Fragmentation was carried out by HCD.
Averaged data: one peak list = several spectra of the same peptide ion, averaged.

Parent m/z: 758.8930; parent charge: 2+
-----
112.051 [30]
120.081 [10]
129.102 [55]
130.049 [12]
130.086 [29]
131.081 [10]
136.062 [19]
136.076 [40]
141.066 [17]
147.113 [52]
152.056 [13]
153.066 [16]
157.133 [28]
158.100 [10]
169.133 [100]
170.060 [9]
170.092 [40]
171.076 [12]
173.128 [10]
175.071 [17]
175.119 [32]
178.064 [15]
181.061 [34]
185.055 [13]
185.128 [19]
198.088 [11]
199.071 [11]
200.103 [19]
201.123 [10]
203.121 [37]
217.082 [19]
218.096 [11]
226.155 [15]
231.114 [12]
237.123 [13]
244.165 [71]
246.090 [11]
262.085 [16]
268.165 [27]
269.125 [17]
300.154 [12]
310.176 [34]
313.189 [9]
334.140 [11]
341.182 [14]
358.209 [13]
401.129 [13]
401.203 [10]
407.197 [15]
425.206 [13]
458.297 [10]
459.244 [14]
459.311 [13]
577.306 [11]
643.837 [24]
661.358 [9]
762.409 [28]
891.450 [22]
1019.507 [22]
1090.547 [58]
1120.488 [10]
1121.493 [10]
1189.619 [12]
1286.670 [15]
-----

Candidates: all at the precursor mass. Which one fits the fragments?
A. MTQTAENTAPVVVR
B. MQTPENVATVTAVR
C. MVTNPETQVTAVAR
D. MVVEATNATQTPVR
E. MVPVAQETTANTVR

E
b and y ions that find a matching peak: 1 for A, 1 for B, 4 for C, 5 for D and 10 for E.

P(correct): 99%
Fragment assignments: 1090.547 [y10], 203.121 [a2], 175.119 [y1], 762.409 [y7], 268.165 [PVA internal], 643.837 [y12^2], 1019.507 [y9], 891.450 [y8], 1286.670 [y12], 358.209 [y3-NH3], 1189.619 [y11], 231.114 [b2], 661.358 [y6]